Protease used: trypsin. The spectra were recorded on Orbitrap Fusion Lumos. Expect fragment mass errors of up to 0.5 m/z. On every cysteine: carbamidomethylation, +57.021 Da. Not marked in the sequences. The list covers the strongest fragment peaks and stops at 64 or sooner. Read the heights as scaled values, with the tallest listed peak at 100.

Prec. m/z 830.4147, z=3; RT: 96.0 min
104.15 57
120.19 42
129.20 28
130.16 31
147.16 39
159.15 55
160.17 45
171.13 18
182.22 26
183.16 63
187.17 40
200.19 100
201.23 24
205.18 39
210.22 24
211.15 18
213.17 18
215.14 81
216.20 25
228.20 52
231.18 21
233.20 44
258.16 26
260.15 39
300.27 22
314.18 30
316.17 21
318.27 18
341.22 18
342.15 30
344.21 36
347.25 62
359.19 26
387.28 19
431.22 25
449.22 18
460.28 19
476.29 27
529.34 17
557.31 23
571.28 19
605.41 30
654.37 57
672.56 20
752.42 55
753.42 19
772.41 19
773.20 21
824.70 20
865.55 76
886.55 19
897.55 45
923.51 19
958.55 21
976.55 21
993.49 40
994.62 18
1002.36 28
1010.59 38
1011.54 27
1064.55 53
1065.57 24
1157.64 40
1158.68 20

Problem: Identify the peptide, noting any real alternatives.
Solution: {"QVMQSWADAEWFLSRPPLAEK": "99%"}

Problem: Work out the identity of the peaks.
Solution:
* 104.15 = immonium M
* 120.19 = immonium F
* 129.20 = y1-H2O+
* 130.16 = y1-NH3+
* 147.16 = y1+
* 159.15 = immonium W
* 200.19 = a2+
* 210.22 = b2-H2O+
* 228.20 = b2+
* 258.16 = y2-H2O+
* 341.22 = b3-H2O+
* 342.15 = b3-NH3+
* 347.25 = y3+
* 359.19 = b3+
* 460.28 = y4+
* 557.31 = y5+
* 654.37 = y6+
* 672.56 = y11++
* 772.41 = y13++
* 824.70 = parent-H2O+++
* 865.55 = y15++
* 897.55 = y8+
* 1002.36 = y17++
* 1010.59 = y9+
* 1011.54 = y9+ iso1
* 1157.64 = y10+
* 1158.68 = y10+ iso1